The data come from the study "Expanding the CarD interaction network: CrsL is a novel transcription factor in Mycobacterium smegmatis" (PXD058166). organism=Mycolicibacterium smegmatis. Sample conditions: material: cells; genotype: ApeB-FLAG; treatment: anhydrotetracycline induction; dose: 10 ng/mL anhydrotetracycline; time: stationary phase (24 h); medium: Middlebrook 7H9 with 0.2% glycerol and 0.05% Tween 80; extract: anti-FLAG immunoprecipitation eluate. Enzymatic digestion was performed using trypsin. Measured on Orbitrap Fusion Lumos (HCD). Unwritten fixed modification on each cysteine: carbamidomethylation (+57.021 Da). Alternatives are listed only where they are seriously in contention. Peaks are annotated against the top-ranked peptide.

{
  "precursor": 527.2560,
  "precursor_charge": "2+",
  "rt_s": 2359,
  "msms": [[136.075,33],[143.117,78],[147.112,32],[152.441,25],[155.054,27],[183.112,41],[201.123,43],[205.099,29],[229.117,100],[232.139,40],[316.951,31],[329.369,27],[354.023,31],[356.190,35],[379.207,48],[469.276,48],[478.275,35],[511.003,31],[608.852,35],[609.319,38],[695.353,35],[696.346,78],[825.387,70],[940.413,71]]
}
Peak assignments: 232.139 (y2) | 379.207 (y3) | 478.275 (y4) | 609.319 (y5) | 696.346 (y6) | 825.387 (y7) | 940.413 (y8) | 229.117 (b2) | 201.123 (a2)
Sequence: IDESMVFGR
Conf.: very strong, 99%
Chemical formula: C45H72N12O15S
Error: +1.3 ppm
Share of listed intensity explained: 49%
Bond coverage: 7 of 8
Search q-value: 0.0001
Source protein: Flavin-binding monooxygenase (MSMEI_1992, I7FI54)
Protein's organism: Mycolicibacterium smegmatis
Residues whose order the peaks leave open: G8-R9